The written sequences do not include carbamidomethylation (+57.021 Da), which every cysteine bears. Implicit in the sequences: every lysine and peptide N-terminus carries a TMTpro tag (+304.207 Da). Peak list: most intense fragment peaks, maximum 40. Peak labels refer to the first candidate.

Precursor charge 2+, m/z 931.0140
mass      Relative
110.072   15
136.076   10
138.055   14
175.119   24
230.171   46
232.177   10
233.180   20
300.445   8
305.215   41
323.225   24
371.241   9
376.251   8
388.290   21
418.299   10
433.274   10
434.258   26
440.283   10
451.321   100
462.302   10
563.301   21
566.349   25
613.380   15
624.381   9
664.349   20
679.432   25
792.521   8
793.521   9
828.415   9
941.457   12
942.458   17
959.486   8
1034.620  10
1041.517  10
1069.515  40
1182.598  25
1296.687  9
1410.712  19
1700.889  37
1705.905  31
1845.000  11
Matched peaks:
y1+ +K: 451.321
y2+ +D: 566.349
y3+ +L: 679.432
y4+ +L: 792.521
y6+ +NQ: 1034.620
b1+ +E: 434.258
b2+ +E: 563.301
b3+ +T: 664.349
b5+ +YN: 941.457
b6+ +Q: 1069.515
b7+ +L: 1182.598
b9+ +LD: 1410.712
a6+: 1041.517
imm Y: 136.076
whole tag: 305.215
Interpretation: EETYNQLLDK (prob. 0.99)
PTMs: only the fixed ones
Precursor error: +0.5 ppm
Share of listed intensity explained: 50%
Cleavages seen: 9 of 9
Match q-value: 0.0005
Protein: Microtubule-actin cross-linking factor 1, isoforms 6/7 (MACF1, O94854)
Position in protein: 2513-2522
Measured neutral mass: 1860.013 Da

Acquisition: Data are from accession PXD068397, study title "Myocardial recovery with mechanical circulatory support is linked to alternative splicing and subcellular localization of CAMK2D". Sample origin: Homo sapiens. The digest was prepared with trypsin. Tandem mass spectra were obtained on Q Exactive HF-X. Fragment peaks have been charge-reduced to 1+ wherever their charge could be determined.